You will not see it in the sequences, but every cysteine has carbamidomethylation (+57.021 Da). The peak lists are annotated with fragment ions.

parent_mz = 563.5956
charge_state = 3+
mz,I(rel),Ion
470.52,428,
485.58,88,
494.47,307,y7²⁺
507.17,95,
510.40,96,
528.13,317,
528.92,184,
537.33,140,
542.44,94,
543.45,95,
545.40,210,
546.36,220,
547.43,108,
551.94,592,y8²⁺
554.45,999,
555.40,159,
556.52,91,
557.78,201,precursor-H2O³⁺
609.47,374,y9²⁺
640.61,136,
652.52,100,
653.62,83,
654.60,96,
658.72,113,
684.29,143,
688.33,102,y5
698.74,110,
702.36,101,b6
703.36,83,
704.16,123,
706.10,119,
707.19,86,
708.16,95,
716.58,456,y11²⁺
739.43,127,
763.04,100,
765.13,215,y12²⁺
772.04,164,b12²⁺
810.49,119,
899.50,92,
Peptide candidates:
#1 CPDVDDLWEFHKK (confidence 0.99)
Modifications: only the fixed ones | Formula: C76H109N19O23S | Theoretical neutral mass: 1687.7664 Da | Precursor mass error: -0.9 ppm | Cleavages seen: 7 of 12 | Residues whose order the peaks leave open: D3-V4, L7-W8, E9-K12

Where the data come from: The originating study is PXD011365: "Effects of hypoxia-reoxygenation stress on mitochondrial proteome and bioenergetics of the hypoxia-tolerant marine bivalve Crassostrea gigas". organism=Magallana gigas. Sample details: material: gill mitochondria; extract: phosphoprotein-enriched mitochondrial proteins. Proteins were digested with trypsin. Low-resolution MS/MS; allow 0.5 m/z on fragment masses.